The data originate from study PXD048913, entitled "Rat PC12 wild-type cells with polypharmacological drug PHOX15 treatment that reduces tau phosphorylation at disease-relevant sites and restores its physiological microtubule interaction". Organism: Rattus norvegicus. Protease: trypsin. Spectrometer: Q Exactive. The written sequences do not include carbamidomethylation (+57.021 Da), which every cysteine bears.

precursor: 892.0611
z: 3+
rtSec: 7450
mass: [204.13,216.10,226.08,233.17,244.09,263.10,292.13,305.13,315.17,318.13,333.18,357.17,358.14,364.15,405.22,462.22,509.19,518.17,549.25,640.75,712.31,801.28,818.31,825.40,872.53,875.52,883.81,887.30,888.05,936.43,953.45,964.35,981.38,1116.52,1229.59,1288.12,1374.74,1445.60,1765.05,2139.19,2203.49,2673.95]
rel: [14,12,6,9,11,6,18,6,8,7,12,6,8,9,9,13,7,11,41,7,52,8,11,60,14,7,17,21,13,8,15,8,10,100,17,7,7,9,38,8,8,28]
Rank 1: NENCSVNYTTDFIYQLYSEEGK
Est. probability: 99%
Modified residues: only the fixed ones | Precursor error: +2.8 ppm | Explained intensity: 69% | Cleavages seen: 14 of 21 | Taxon: Rattus norvegicus | Measured neutral mass: 2673.161 Da | Stretches of unproven order: N1-E2, S5-N7, T9-F12, G21-K22
Peak annotations:
204.13	y2+
216.10	a2+
226.08	b2-H2O+
244.09	b2+
263.10	internal DF
292.13	internal YQ
315.17	y3-H2O+
318.13	internal TTD
333.18	y3+
358.14	b3+
364.15	internal TDF
405.22	internal IYQ
462.22	y4+
518.17	b4+
549.25	y5+
712.31	y6+
801.28	b7-NH3+
818.31	b7+
825.40	y7+
936.43	y8-NH3+
953.45	y8+
964.35	b8-NH3+
981.38	b8+
1116.52	y9+
1229.59	y10+